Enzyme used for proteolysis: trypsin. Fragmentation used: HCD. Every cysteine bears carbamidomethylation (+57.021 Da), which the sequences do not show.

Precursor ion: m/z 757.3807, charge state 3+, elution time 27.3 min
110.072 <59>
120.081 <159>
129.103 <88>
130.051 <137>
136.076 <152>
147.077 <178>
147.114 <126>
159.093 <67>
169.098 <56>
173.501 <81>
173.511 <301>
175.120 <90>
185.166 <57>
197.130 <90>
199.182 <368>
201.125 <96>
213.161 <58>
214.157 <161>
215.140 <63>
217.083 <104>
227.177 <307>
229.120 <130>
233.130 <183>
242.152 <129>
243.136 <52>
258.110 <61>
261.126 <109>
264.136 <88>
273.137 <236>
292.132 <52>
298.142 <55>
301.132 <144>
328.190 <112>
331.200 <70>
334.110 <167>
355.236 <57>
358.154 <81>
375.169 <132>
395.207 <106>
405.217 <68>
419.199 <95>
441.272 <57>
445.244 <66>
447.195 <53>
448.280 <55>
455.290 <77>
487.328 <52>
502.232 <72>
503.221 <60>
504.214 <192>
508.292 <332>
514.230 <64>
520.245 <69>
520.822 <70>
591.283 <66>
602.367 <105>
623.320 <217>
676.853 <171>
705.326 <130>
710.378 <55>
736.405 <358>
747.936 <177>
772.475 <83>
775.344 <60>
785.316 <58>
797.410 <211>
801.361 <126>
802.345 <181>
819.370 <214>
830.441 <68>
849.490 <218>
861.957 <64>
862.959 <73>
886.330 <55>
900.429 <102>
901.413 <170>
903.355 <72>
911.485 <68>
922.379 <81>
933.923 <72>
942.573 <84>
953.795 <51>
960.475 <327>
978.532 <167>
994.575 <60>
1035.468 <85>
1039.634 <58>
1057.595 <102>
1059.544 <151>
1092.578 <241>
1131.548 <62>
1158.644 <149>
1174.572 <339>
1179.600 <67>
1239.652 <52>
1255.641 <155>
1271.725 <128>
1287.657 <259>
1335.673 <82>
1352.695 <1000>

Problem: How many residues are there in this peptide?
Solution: It contains 19 residues.

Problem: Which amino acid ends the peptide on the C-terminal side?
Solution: Arginine (R)

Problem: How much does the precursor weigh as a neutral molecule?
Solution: It is 2269.120 Da, since (m/z − 1.00728) × 3 gives that value.

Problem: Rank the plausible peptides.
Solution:
* QYIDANNVPYNELLDLGYR (near certain)

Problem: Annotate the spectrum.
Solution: 1352.695 y11, 736.405 y6, 508.292 y4, 1092.578 y9, 849.490 y7, 623.320 y5, 819.370 b7, 504.214 internal-PYNE, 802.345 b7-NH3, 676.853 y11++, 901.413 b8-NH3, 978.532 y8, 1255.641 y10, 136.076 imm(Y), 375.169 internal-PYN, 705.326 b6, 801.361 b7-H2O, 395.207 y3, 900.429 b8-H2O, 175.120 y1, 264.136 a2, 1335.673 y11-NH3, 502.232 b4-H2O, 520.245 b4, 405.217 b3, 591.283 b5, 503.221 b4-NH3, 292.132 b2
Probably co-isolated: LLIDVYSFDSTLK [z=2] - 147.114 y1, 227.177 b2, 448.280 y4, 455.290 b4, 710.378 y6, 797.410 y7, 960.475 y8, 1059.544 y9, 1174.572 y10, 1287.657 y11